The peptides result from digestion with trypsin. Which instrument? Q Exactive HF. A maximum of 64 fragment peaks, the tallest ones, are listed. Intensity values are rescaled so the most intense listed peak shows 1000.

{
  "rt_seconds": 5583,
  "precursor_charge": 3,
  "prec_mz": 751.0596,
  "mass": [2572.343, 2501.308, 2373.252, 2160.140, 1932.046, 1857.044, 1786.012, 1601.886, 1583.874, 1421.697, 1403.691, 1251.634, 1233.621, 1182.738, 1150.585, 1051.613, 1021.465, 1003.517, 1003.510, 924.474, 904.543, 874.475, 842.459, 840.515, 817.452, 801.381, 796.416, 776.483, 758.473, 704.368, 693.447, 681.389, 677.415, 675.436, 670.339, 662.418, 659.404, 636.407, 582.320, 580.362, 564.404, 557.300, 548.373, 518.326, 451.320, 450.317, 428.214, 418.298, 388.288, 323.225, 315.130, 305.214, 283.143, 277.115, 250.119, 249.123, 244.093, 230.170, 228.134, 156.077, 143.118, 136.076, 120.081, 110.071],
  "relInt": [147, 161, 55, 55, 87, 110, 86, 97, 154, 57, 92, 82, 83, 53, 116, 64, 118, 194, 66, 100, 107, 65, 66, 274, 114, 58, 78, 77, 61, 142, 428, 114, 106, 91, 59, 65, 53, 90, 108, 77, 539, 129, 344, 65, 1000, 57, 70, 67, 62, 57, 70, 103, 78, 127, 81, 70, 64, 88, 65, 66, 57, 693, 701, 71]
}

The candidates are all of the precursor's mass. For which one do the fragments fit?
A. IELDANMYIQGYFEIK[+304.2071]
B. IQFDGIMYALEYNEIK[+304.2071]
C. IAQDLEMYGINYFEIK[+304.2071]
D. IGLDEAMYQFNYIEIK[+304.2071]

Chosen: C (IAQDLEMYGINYFEIK[+304.2071]). How many b and y ions match? 4 for A, 4 for B, 8 for C and 4 for D.

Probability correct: 99%
Peak labels: y1 at 451.320 | y2 at 564.404 | y3 at 693.447 | y4 at 840.515 | b4 at 428.214 | b6 at 670.339 | b7 at 801.381 | b9 at 1021.465 | y3-H2O at 675.436 | int(IN) at 228.134 | int(QD) at 244.093 | int(AQD) at 315.130 | immonium F at 120.081 | immonium Y at 136.076 | intact tag at 305.214